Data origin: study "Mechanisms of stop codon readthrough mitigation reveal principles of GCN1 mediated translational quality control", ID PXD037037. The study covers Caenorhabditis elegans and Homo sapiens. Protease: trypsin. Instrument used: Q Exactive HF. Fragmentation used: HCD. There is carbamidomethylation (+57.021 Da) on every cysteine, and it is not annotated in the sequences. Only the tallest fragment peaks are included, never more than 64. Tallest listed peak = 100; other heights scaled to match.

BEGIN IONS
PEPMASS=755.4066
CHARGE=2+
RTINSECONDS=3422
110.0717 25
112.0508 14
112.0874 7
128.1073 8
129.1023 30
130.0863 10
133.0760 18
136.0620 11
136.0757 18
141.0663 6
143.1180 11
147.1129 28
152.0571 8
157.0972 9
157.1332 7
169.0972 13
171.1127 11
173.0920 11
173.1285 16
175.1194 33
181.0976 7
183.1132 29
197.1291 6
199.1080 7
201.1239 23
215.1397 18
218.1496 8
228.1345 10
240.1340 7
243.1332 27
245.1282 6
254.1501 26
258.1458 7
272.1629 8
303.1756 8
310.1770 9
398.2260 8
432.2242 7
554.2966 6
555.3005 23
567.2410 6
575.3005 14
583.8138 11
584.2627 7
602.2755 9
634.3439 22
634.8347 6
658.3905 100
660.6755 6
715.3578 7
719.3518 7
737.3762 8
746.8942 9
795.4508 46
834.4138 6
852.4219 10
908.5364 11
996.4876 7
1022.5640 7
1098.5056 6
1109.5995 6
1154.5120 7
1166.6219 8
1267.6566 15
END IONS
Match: LETGSNIHPTATIR, 99%
Modifications: none; Chemical formula: C64H108N20O22; Monoisotopic mass: 1508.7947 Da; Explained intensity: 54%; Bonds covered: 8 of 13; Protein match: Mannose-1-phosphate guanylyltransferase catalytic subunit beta (tag-335, A3QMC8); Organism: Caenorhabditis elegans
Peaks accounted for: 175.1194 -> y1; 658.3905 -> y6; 795.4508 -> y7; 398.2260 -> y7(2+); 908.5364 -> y8; 1022.5640 -> y9; 1109.5995 -> y10; 555.3005 -> y10(2+); 1166.6219 -> y11; 583.8138 -> y11(2+); 1267.6566 -> y12; 634.3439 -> y12(2+); 243.1332 -> b2; 602.2755 -> b6; 715.3578 -> b7; 852.4219 -> b8; 575.3005 -> y11-NH3(2+); 584.2627 -> b6-H2O; 834.4138 -> b8-H2O; 215.1397 -> a2; 746.8942 -> precursor-NH3(2+); 171.1127 -> internal PT-CO; 173.0920 -> internal TA; 181.0976 -> internal PT-H2O; 199.1080 -> internal PT; 228.1345 -> internal NI; 110.0717 -> immonium H; 112.0874 -> immonium R-NH3